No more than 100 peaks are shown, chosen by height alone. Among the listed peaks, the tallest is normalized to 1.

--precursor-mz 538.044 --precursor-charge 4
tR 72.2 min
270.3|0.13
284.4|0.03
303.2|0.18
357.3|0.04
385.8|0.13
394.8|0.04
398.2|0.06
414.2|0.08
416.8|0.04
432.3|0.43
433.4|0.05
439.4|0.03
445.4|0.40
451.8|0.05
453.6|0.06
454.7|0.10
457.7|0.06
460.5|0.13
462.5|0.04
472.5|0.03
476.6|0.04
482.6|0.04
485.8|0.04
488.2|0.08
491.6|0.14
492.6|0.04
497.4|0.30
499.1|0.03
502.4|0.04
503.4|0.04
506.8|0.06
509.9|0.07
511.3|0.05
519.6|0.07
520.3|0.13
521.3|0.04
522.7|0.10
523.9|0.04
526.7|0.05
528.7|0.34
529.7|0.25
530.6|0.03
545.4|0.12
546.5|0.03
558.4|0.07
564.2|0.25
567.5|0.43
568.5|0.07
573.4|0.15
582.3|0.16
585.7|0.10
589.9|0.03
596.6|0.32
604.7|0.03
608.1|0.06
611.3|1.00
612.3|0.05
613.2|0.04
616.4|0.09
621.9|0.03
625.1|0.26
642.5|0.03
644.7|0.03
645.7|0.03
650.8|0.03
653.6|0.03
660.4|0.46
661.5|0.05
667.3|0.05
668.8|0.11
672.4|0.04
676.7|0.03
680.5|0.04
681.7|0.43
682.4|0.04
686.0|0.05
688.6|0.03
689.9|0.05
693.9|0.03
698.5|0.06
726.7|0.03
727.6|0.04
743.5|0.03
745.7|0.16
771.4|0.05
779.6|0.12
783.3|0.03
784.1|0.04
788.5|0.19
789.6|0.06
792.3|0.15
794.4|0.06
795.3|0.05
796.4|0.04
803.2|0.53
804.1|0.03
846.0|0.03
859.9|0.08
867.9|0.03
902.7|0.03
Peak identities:
- 303.2: y2
- 432.3: y3
- 545.4: y4
- 660.4: y5
- 788.5: y6
- 792.3: y13++
- 528.7: y13+++
- 357.3: b3
- 567.5: b5
- 779.6: b7
- 596.6: b10++
- 625.1: b11++
- 681.7: b12++
- 745.7: b13++
- 497.4: b13+++
- 803.2: b14++
- 573.4: b15+++
- 454.7: b8++ or b12+++
- 433.4: y3 M+1
- 546.5: y4 M+1
- 568.5: b5 M+1
- 661.5: y5 M+1
- 789.6: y6 M+1
Shortlist:
1. SLRPLPDKFHGLQDIEQR [almost certain, 99%]
Chemical formula: C95H153N29O28
Calculated mass: 2148.1440 Da
Intensity explained: 46%
Bonds covered: 10 of 17
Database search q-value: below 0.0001
Precursor neutral mass: 2148.147 Da
Stretches of unproven order: S1-R3, P4-L5, P6-D7, K8-H10, Q17-R18

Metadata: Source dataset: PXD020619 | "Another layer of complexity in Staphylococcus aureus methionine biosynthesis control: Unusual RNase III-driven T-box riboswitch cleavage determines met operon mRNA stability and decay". Taxonomy: Staphylococcus aureus subsp. aureus str. Newman. For digestion, trypsin was used. How were the ions fragmented? By CID. Fragment masses are of low resolution, good to about 0.5 m/z.